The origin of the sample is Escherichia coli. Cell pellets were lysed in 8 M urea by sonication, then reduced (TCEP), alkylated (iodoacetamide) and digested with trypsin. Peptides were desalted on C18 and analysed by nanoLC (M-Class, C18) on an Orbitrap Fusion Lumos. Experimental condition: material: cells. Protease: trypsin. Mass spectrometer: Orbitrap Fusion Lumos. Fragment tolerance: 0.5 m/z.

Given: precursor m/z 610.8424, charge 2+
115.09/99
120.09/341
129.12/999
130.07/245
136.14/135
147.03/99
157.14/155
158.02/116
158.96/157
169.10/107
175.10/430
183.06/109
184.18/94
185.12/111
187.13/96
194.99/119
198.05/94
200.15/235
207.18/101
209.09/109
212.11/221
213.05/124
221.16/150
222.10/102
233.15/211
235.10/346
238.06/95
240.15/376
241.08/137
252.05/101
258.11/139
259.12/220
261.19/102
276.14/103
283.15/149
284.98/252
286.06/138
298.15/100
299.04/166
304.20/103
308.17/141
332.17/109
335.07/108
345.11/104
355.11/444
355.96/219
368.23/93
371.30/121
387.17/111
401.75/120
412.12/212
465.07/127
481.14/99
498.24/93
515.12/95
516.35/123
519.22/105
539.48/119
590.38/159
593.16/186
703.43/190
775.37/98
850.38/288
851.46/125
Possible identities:
1. EKLFIAGWTR: 98%
Precursor mass error: -0.9 ppm | Share of listed intensity explained: 27% | Backbone bonds with an ion: 7 of 9 | From protein: Dipeptidyl carboxypeptidase (dcp, P24171) | Residues: 240-249 | Taxon: Escherichia coli | Precursor neutral mass: 1219.670 Da | Order taken from the database: E1-K2, G7-W8
Fragment annotation:
115.09/99 (?)
120.09/341 (imm F)
129.12/999 (?)
130.07/245 (?)
136.14/135 (?)
147.03/99 (?)
157.14/155 (y1-H2O)
158.02/116 (?)
158.96/157 (imm W)
169.10/107 (?)
175.10/430 (y1)
183.06/109 (?)
184.18/94 (?)
185.12/111 (?)
187.13/96 (?)
194.99/119 (?)
198.05/94 (?)
200.15/235 (?)
207.18/101 (?)
209.09/109 (?)
212.11/221 (?)
213.05/124 (?)
221.16/150 (?)
222.10/102 (?)
233.15/211 (?)
235.10/346 (?)
238.06/95 (?)
240.15/376 (b2-H2O)
241.08/137 (?)
252.05/101 (?)
258.11/139 (b2)
259.12/220 (y2-NH3)
261.19/102 (?)
276.14/103 (y2)
283.15/149 (?)
284.98/252 (?)
286.06/138 (?)
298.15/100 (?)
299.04/166 (?)
304.20/103 (?)
308.17/141 (?)
332.17/109 (?)
335.07/108 (?)
345.11/104 (?)
355.11/444 (?)
355.96/219 (?)
368.23/93 (?)
371.30/121 (b3)
387.17/111 (?)
401.75/120 (?)
412.12/212 (?)
465.07/127 (?)
481.14/99 (?)
498.24/93 (?)
515.12/95 (?)
516.35/123 (?)
519.22/105 (y4)
539.48/119 (?)
590.38/159 (y5)
593.16/186 (?)
703.43/190 (y6)
775.37/98 (?)
850.38/288 (y7)
851.46/125 (y7 iso1)